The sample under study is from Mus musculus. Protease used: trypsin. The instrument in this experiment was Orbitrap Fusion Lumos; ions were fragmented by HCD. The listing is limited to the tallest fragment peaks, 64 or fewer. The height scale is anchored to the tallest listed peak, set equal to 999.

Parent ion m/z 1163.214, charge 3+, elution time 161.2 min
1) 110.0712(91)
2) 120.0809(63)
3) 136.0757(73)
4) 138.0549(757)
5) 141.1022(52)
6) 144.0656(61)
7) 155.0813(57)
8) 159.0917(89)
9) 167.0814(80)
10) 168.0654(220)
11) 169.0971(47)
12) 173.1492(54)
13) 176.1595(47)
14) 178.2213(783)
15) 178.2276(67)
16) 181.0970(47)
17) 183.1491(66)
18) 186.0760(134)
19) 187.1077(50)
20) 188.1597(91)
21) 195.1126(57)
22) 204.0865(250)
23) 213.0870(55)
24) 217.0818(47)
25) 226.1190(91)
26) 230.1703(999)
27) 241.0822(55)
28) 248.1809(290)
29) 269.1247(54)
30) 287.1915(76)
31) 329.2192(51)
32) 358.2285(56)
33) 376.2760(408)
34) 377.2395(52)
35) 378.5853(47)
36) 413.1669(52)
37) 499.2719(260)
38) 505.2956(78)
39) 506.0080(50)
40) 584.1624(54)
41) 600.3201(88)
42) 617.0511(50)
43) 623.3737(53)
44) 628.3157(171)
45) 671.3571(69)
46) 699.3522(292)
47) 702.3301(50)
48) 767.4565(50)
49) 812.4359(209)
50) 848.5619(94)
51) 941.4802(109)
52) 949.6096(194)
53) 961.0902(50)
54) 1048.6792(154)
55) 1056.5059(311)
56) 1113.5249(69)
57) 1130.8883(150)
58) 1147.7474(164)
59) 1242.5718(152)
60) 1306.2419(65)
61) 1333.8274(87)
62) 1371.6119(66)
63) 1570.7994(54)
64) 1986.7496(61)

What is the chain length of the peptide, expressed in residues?
Residues: 25.

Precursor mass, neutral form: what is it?
It comes to 3486.620 Da, via (m/z − 1.00728) × 3.

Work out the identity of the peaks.
230.1703 = tag ion | 376.2760 = y1 | 1056.5059 = b8 | 699.3522 = b5 | 499.2719 = b3 | 812.4359 = b6 | 949.6096 = y4 | 628.3157 = b4 | 1147.7474 = y6 | 1048.6792 = y5 | 1242.5718 = b10 | 941.4802 = b7 | 848.5619 = y3 | 159.0917 = immonium W | 600.3201 = a4 | 1333.8274 = y7 | 287.1915 = b1 | 1113.5249 = b9 | 671.3571 = a5 | 1371.6119 = b11 | 413.1669 = internal-PDEA | 767.4565 = y9++

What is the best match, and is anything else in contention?
(tmt)-GPDEAIEDGEEGS(ph)EDDAEWVVTK(tmt)DK(tmt)
Probability: 99%